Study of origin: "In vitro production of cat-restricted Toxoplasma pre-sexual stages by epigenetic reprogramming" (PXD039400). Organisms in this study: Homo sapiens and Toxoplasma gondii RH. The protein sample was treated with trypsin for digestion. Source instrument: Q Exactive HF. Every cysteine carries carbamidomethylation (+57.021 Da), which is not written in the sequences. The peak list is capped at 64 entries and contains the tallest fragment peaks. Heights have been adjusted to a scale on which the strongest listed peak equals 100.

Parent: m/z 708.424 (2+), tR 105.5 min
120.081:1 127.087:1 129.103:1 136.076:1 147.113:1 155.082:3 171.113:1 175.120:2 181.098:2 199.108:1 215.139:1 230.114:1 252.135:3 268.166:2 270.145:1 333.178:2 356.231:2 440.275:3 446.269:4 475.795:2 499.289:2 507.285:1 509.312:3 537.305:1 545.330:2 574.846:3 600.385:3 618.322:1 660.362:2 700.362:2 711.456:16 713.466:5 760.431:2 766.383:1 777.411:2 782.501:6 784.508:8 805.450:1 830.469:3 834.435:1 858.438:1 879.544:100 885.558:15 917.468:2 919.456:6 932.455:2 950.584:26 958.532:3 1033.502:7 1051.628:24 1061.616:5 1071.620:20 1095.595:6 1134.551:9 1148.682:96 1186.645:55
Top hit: GPIPTAPAPQIVVR, secure
Calculated mass: 1414.8296 Da | Matched intensity: 61% | Bond coverage: 7 of 13 | Organism: Toxoplasma gondii | Precursor neutral mass: 1414.833 Da
Peak identities: a2 at 127.087, b2 at 155.082, y1 at 175.120, internal-PT-H2O at 181.098, internal-PT at 199.108, internal-PTA-H2O at 252.135, b3 at 268.166, internal-PTA at 270.145, y3-NH3 at 356.231, y8^2 at 440.275, y9^2 at 475.795, a6 at 509.312, b6 at 537.305, y11^2 at 574.846, y6 at 711.456, y8 at 879.544, y9 at 950.584, y10 at 1051.628, y11 at 1148.682
Probably co-isolated: GLLTNDCVVIGEK (2+), giving y1 at 147.113, b2 at 171.113, y3 at 333.178, b5 at 499.289, y5 at 545.330, y8 at 919.456, y9 at 1033.502, y10 at 1134.551